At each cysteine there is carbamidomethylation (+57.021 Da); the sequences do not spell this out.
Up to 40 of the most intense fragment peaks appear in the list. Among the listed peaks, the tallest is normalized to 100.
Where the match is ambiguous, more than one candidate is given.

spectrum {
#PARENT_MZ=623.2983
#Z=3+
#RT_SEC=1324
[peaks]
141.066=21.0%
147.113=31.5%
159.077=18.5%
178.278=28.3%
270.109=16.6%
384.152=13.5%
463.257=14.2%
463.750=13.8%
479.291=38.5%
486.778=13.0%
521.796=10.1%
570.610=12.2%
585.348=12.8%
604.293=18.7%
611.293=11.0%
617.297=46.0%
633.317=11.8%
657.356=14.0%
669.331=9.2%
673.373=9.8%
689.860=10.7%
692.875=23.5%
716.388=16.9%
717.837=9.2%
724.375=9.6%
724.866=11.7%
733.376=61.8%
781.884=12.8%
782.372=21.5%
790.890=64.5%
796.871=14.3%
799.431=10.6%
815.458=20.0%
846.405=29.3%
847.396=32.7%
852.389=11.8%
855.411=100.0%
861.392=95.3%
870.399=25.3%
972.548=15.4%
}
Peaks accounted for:
| m/z | ion |
|---|---|
| 855.411 | y15^2+ |
| 861.392 | b16^2+ |
| 790.890 | y14^2+ |
| 733.376 | y13^2+ |
| 617.297 | parent-18^3+ |
| 147.113 | y1 |
| 846.405 | y15-18^2+ |
| 782.372 | y14-17^2+ |
| 141.066 | b2-18 |
| 604.293 | y16^3+ |
| 159.077 | b2 |
| 270.109 | b3-18 |
| 796.871 | b15^2+ |
| 781.884 | y14-18^2+ |
| 570.610 | y15^3+ |
| 852.389 | b16-18^2+ |
| 633.317 | y11^2+ |
| 724.866 | y13-17^2+ |
| 689.860 | y12^2+ |
| 724.375 | y13-18^2+ |
| 717.837 | b13^2+ |
Putative IDs:
- GTEDSLMGRTRETGTEK 99%
Modified residues: none
Monoisotopic mass: 1866.8742 Da
Share of listed intensity explained: 65%
Backbone bonds with an ion: 9 of 16
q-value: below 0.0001
From protein: Rab11 family-interacting protein 1 (RAB11FIP1, Q6WKZ4)
Protein positions: 666-682
Neutral mass: 1866.873 Da
Order not fixed by the main ion series: M7-T13, G14-T15

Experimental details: The study covers Homo sapiens and Mus musculus. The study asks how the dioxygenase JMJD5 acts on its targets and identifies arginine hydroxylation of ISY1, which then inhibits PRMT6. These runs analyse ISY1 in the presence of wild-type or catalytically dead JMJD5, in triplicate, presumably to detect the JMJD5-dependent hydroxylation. Conditions of this sample: genotype: JMJD5 catalytically dead mutant. Proteins were proteolysed with trypsin. Note that the data were acquired on Orbitrap Fusion Lumos with HCD fragmentation.